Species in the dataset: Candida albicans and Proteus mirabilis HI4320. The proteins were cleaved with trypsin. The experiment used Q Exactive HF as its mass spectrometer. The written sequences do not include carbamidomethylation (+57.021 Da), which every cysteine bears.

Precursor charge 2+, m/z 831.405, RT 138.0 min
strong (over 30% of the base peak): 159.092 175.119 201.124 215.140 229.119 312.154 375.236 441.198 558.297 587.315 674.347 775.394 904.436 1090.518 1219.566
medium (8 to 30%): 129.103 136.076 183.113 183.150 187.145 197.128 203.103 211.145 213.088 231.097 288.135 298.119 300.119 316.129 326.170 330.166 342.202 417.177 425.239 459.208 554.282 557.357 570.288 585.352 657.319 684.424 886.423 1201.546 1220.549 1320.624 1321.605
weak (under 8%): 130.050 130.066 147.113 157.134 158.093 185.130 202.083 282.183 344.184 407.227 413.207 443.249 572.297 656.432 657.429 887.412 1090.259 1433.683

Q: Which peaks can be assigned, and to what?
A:
175.119: y(1)
375.236: y(3)
587.315: y(5)
674.347: y(6)
775.394: y(7)
904.436: y(8)
1090.518: y(9)
1219.566: y(10)
1320.624: y(11)
1433.683: y(12)
229.119: b(2)
342.202: b(3)
443.249: b(4)
572.297: b(5)
887.412: b(7)
158.093: y(1)-NH3
570.288: y(5)-NH3
657.319: y(6)-NH3
886.423: y(8)-H2O
1201.546: y(10)-H2O
425.239: b(4)-H2O
554.282: b(5)-H2O
201.124: a(2)
187.145: int LT-CO
197.128: int LT-H2O
203.103: int TE-CO
213.088: int PD
215.140: int LT
231.097: int TE
288.135: int EW-CO
298.119: int EW-H2O
300.119: int SPD
312.154: int DLT-H2O
316.129: int EW
326.170: int LTE-H2O
330.166: int DLT
344.184: int LTE
417.177: int TEW
459.208: int DLTE
159.092: imm W

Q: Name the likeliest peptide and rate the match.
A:
* IDLTEWETSPDSLR, 99%

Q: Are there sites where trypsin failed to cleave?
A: No site was missed.

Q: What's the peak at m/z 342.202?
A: Peak at m/z 342.202, assigned b(3): the first 3 residues (IDL), charge 1+.

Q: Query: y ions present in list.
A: y1, y3, y5, y6, y7, y8, y9, y10, y11 and y12.

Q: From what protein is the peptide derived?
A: Nucleoid-associated protein PMI0825 (PMI0825, B4ET92, Proteus mirabilis), residues 152 to 165.